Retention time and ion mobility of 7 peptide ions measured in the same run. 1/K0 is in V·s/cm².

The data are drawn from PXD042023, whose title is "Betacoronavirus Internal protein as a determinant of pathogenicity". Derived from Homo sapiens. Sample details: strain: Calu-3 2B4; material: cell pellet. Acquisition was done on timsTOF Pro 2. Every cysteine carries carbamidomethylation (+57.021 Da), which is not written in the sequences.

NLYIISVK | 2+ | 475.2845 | 36.4 min | 0.811
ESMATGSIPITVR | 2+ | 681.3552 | 35.3 min | 0.969
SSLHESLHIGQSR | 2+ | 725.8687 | 16.2 min | 1.015
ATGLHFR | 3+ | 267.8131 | 13.4 min | 0.671
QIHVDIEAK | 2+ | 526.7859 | 20.1 min | 0.898
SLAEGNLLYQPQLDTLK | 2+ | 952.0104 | 44.1 min | 1.183
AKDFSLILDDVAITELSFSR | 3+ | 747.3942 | 53.8 min | 0.912